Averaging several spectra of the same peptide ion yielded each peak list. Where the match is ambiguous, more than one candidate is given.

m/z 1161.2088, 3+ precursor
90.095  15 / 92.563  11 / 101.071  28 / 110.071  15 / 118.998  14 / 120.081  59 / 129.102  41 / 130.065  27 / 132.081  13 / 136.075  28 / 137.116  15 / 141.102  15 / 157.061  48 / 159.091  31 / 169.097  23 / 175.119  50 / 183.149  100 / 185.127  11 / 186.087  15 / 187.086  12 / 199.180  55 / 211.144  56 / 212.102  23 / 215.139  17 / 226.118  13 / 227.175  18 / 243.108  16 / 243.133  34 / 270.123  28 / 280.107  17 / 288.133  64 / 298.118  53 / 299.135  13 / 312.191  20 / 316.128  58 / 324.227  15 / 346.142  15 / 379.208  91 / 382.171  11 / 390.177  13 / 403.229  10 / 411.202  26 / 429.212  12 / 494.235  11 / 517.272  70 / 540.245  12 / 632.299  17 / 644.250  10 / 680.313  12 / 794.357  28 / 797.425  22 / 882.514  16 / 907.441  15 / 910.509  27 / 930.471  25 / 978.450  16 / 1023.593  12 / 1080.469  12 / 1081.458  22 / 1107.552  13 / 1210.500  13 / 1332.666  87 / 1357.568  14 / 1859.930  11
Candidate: EWLECSAGQFN[+0.9840]QIDPNSTKPQSLINWDGFR
Conf.: probable, 90%
Mods: deamidation on N11
Explained intensity: 42%
What each peak is: 379.208 y3; 1332.666 y11; 288.133 a2; 120.081 immonium F; 316.128 b2; 298.118 b2-H2O; 175.119 y1; 159.091 immonium W; 101.071 immonium Q; 794.357 y6; 411.202 b3-H2O; 930.471 y16 2+; 346.142 int LEC; 907.441 y7; 299.135 int PNS; 1107.552 y9; 540.245 b4-H2O; 429.212 b3; 680.313 y5; 494.235 y4; 1859.930 y16

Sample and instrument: The sample originates from Escherichia coli. These are HCD spectra.